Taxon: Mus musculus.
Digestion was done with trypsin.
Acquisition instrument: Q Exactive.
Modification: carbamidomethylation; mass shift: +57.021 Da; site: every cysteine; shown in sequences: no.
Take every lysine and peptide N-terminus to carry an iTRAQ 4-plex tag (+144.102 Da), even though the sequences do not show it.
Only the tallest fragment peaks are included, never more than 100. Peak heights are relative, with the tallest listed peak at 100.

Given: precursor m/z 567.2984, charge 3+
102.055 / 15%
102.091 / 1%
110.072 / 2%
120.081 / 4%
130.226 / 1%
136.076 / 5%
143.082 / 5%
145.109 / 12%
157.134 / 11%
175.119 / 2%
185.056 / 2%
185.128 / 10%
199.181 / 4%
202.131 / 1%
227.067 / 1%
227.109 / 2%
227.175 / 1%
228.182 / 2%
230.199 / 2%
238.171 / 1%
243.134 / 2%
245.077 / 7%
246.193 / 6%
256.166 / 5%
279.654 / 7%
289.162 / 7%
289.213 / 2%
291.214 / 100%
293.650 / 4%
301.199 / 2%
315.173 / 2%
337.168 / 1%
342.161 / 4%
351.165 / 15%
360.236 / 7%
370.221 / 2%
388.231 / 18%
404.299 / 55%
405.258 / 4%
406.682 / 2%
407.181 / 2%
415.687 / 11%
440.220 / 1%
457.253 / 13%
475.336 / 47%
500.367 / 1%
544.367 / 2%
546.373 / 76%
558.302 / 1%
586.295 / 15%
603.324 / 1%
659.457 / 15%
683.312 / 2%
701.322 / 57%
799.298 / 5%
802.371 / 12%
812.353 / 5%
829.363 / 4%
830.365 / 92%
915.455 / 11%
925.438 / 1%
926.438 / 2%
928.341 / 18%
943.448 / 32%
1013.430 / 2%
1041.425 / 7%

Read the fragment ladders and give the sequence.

Precursor m/z = 567.2984, charge = 3+, neutral mass = 1698.873 Da.

y-ion ladder, read starting at the C-terminus, from H2O plus a proton (19.018):
y1 291.214: +272.196 = K(+144.10)
y2 404.299: +113.085 = L/I
y3 475.336: +71.037 = A
y4 546.373: +71.037 = A
y5 659.457: +113.084 = L/I
Beyond the last y ion, up to the whole peptide (MH+): 1040.42 = a gap (residues unknown)

b series, read from the N-terminus, beginning at a proton (1.007):
b1 202.131: +201.124 = G with the terminal +144.10
b2 289.162: +87.031 = S
b3 388.231: +99.069 = V
b? 799.298: +411.067 = a gap (residues unknown)
b? 928.341: +129.043 = E
b? 1041.425: +113.084 = L/I

What the steps support is GSV(411.067 Da)ELLAALK; they leave the rest open. Any L could be I.

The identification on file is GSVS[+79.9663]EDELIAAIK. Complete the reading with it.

S[+79.9663]ED accounts for the 411.067 gap (calc. 411.068).
Whole peptide: calculated 1698.868 Da, measured 1698.873.

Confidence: high
What each peak is: 102.055: imm. E, 143.082: int. AA, 145.109: tag ion, 157.134: int. IA-CO, 185.128: int. IA, 199.181: int. LI-CO, 202.131: b1, 227.067: int. ED-H2O, 227.175: int. LI, 238.171: y3^2+, 243.134: int. EL, 245.077: int. ED, 256.166: int. IAA, 289.162: b2, 291.214: y1, 360.236: a3, 370.221: b3-H2O, 388.231: b3, 404.299: y2, 457.253: b4-H3PO4, 475.336: y3, 546.373: y4, 586.295: b5-H3PO4, 659.457: y5, 701.322: b6-H3PO4, 799.298: b6, 830.365: b7-H3PO4, 928.341: b7, 943.448: b8-H3PO4, 1013.430: a8, 1041.425: b8